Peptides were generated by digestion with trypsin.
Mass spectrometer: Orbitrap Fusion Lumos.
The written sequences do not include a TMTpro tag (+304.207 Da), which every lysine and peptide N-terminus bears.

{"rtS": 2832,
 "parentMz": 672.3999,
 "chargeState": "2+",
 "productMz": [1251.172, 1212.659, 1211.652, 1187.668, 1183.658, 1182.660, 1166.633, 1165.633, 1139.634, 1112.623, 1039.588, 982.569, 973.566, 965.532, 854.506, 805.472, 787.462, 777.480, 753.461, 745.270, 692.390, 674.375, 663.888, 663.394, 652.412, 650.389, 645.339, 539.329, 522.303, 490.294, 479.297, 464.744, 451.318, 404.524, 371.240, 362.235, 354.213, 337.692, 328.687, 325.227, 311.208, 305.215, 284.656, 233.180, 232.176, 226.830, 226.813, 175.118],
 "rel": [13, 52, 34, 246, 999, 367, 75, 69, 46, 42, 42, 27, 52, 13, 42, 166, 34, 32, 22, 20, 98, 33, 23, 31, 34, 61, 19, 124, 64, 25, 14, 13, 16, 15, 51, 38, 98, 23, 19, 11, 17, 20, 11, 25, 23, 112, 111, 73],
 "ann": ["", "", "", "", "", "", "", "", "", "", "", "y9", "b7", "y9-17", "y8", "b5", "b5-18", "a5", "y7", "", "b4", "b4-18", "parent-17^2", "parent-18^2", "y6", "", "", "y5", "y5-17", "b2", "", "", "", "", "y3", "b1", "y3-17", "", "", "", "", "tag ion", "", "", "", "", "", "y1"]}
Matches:
1. GQTTIPAPVR (high, 99%)
Modifications: only the fixed ones; Calculated monoisotopic mass: 1342.7893 Da; Matched intensity: 31%; Cleavages seen: 7 of 9; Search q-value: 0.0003; Stretches of unproven order: P6-A7, P8-V9